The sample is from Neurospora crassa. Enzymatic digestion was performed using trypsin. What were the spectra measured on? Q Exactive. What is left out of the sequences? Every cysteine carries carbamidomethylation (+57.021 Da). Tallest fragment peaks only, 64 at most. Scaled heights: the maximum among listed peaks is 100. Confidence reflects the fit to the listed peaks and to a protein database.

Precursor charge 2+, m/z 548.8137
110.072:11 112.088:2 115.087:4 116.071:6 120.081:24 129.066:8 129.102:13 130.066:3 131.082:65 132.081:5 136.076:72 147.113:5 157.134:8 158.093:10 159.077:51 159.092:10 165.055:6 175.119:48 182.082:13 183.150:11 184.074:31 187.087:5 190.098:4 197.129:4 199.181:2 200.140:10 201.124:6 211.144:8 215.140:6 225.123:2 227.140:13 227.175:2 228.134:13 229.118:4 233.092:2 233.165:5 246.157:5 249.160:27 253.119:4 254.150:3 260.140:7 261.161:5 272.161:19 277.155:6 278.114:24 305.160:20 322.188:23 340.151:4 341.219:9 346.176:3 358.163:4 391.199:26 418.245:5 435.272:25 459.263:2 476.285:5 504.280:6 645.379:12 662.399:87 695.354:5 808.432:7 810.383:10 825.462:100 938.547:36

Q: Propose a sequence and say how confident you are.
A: SALYNLIFR
Est. probability: 99%
Lower-ranked matches: none found

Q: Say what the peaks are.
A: y1 +R = 175.119 | y2 +F = 322.188 | y3 +I = 435.272 | y5 +NL = 662.399 | y6 +Y = 825.462 | y7 +L = 938.547 | b2 +SA = 159.077 | b3 +L = 272.161 | y1-NH3 = 158.093 | y2-NH3 = 305.160 | y3-NH3 = 418.245 | y5-NH3 = 645.379 | y6-NH3 = 808.432 | b3-H2O = 254.150 | a2 = 131.082 | LI-CO internal = 199.181 | NL-CO internal = 200.140 | LI internal = 227.175 | NL internal = 228.134 | IF-CO internal = 233.165 | LY-CO internal = 249.160 | IF internal = 261.161 | LY internal = 277.155 | YN internal = 278.114 | NLI internal = 341.219 | LYN internal = 391.199 | LYNL internal = 504.280 | R-NH3 immonium = 112.088 | F immonium = 120.081 | Y immonium = 136.076

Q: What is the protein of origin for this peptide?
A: Cytochrome b-c1 complex subunit 9, mitochondrial (qcr9, Q7SGT7), residues 2 to 10.